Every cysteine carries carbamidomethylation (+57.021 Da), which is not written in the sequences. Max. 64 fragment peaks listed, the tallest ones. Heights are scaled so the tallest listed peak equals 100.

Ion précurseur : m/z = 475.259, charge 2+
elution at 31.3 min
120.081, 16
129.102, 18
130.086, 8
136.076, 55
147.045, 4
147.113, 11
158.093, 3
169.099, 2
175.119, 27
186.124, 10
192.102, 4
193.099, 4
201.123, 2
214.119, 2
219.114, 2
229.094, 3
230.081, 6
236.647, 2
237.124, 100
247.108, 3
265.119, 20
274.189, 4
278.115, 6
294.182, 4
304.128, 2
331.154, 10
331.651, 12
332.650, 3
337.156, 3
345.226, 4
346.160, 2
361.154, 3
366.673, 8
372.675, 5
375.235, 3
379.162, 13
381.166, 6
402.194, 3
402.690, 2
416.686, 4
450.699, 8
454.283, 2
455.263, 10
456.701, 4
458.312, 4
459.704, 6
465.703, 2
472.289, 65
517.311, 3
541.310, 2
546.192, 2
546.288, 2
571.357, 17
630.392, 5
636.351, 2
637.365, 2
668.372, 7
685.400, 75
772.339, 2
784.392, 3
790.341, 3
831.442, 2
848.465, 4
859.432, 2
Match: TYNVPTVR, probability 0.99
Calculated monoisotopic mass: 948.5029 Da | Intensity explained: 69% | Bond coverage: 7 of 7 | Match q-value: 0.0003 | Observed mass: 948.503 Da | Order not fixed by the main ion series: none
Assignments:
| m/z | ion |
|---|---|
| 136.076 | imm Y |
| 158.093 | y1-NH3 |
| 175.119 | y1 |
| 186.124 | internal-NV-CO |
| 201.123 | internal-TV |
| 214.119 | internal-NV |
| 236.647 | y4++ |
| 237.124 | a2 |
| 247.108 | b2-H2O |
| 265.119 | b2 |
| 274.189 | y2 |
| 278.115 | internal-YN |
| 361.154 | b3-H2O |
| 375.235 | y3 |
| 379.162 | b3 |
| 454.283 | y4-H2O |
| 455.263 | y4-NH3 |
| 472.289 | y4 |
| 571.357 | y5 |
| 668.372 | y6-NH3 |
| 685.400 | y6 |
| 831.442 | y7-NH3 |
| 848.465 | y7 |

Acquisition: Proteolysis was carried out with trypsin. The measurements were made on Q Exactive HF.